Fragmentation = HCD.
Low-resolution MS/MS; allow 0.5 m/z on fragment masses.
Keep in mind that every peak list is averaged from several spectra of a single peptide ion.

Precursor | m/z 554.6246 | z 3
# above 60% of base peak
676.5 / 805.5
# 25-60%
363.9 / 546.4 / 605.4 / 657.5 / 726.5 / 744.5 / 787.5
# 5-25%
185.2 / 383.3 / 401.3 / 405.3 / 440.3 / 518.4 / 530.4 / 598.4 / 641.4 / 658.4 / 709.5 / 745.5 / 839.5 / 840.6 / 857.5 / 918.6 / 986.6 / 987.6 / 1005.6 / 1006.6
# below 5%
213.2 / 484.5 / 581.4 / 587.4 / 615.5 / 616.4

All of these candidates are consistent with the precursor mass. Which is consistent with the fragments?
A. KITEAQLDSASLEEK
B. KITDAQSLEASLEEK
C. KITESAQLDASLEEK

Candidate B, KITDAQSLEASLEEK.

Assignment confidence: confident
Matched peaks:
y7	805.5
y6	676.5
b7	744.5
b7-18	726.5
y5	605.4
b7-18(2+)	363.9
b6	657.5
y4	518.4
y9	1005.6
y3	405.3
y8	918.6
b8	857.5
b7 iso1	745.5
b9	986.6
b4-18	440.3
b8-17	840.6
b8-18	839.5
y9 iso1	1006.6
y5-18	587.4